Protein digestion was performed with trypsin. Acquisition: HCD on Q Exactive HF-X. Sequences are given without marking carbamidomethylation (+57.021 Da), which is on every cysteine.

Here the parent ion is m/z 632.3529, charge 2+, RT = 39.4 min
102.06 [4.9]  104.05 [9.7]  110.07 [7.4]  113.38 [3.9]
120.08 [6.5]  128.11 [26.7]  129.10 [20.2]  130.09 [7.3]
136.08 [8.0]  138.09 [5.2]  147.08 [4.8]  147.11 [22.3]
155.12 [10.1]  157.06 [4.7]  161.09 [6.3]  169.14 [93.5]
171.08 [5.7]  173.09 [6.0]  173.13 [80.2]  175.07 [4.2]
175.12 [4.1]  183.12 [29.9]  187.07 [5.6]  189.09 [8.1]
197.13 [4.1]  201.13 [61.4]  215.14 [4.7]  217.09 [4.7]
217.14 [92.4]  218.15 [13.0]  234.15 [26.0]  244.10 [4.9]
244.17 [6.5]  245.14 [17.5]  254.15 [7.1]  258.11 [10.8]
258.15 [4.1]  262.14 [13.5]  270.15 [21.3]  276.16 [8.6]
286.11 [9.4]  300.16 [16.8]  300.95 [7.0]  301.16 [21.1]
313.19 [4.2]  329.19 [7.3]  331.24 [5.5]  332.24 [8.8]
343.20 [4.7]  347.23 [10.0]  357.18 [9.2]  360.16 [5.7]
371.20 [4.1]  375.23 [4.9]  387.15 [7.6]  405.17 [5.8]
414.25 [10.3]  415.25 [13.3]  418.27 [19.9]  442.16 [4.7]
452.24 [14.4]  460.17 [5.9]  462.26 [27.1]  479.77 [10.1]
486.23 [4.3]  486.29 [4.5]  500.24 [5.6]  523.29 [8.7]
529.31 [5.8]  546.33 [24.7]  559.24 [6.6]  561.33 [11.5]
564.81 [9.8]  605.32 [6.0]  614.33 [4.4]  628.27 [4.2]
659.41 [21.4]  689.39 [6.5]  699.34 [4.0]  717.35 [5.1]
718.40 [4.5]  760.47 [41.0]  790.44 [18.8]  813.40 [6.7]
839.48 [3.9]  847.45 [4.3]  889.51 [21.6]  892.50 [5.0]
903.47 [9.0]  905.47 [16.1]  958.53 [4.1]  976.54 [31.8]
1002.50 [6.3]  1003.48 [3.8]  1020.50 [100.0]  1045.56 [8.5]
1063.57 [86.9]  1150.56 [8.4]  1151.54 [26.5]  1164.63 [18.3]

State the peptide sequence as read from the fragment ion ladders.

Neutral mass 1262.691 Da (precursor m/z 632.3529, 2+).

Beginning at water plus a proton (19.018), read the y ions from the C-terminus:
y1 147.11: +128.09 = K
y2 234.15: +87.04 = S
y3 347.23: +113.08 = L/I
y4 418.27: +71.04 = A
y5 546.33: +128.06 = Q
y6 659.41: +113.08 = L/I
y7 760.47: +101.06 = T
y8 889.51: +129.04 = E
y9 976.54: +87.03 = S
y10 1063.57: +87.03 = S
y11 1164.63: +101.06 = T
From the final y ion to the whole peptide (MH+): 99.07 = V

Spectrum assigned to VTSSETIQALSK (calc. 1262.672 Da). The masses do not tell L from I, so that choice is not read from the ladders.

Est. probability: 99%
Peak labels:
Imm-E	102.06
y1-H2O	129.10
y1-NH3	130.09
y1	147.11
a2	173.13
b2-H2O	183.12
b2	201.13
y2	234.15
b3-H2O	270.15
IQA internal	313.19
TIQ internal	343.20
y3	347.23
b4-H2O	357.18
TSSE internal	405.17
y4	418.27
y9-H2O^2	479.77
b5-H2O	486.23
y10-H2O^2	523.29
y5-NH3	529.31
y5	546.33
y6	659.41
y7	760.47
y8	889.51
y9-H2O	958.53
y9	976.54
y10-H2O	1045.56
y10	1063.57
y11	1164.63
Looks chimeric with: LMDDTQVSIDK, charge 2, m/z 632.82; its peaks: b2 245.14, y2 262.14, b3 360.16, y3 375.23, y4 462.26, y5 561.33, y6 689.39, y7 790.44, y8 905.47, y9 1020.50, y10 1151.54